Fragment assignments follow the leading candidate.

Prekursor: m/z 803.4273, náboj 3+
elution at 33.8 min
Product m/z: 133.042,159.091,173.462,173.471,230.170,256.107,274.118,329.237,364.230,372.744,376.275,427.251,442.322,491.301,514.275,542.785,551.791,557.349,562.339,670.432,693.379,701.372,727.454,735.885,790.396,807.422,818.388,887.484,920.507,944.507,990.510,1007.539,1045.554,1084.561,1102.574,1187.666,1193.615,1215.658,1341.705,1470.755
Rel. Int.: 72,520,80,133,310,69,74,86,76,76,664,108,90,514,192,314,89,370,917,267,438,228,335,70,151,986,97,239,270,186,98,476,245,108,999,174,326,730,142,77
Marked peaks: {"376.275": "y1 +K[TMT6plex]", "491.301": "y2 +D", "562.339": "y3 +A", "693.379": "y4 +M", "807.422": "y5 +N", "920.507": "y6 +I", "1007.539": "y7 +S", "1193.615": "y8 +W", "329.237": "b1 +[TMT6plex]-V", "442.322": "b2 +L", "557.349": "b3 +D", "670.432": "b4 +L", "727.454": "b5 +G", "887.484": "b6 +C[Carbamidomethyl]", "944.507": "b7 +G", "1045.554": "b8 +T", "1102.574": "b9 +G", "1215.658": "b10 +I", "790.396": "y5-NH3", "990.510": "y7-NH3", "1084.561": "b9-H2O", "1470.755": "b12-H2O", "1187.666": "a10", "256.107": "int(WS-H2O)", "274.118": "int(WS)", "133.042": "imm C(cam)", "159.091": "imm W", "230.170": "intact tag"}
Proposed sequence: [TMT6plex]-VLDLGC[Carbamidomethyl]GTGIWSINMADK[TMT6plex] 99%
PTMs: a TMT 6/10/11-plex tag on the N-terminus, carbamidomethylation on C6 and a TMT 6/10/11-plex tag on K18
Chemical formula: C100[13C]8H176N24[15N]2O31S2
Precursor mass error: -1.9 ppm
Matched intensity: 86%
Cleavages seen: 17 of 17
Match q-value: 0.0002
Protein's organism: Chaetomium thermophilum
Order not fixed by the main ion series: none

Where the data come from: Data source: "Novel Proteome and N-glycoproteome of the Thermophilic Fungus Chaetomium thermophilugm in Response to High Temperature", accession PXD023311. Sample organism: Thermochaetoides thermophila. The sample was digested using trypsin. The spectra come from Q Exactive Plus, and fragmentation was by HCD.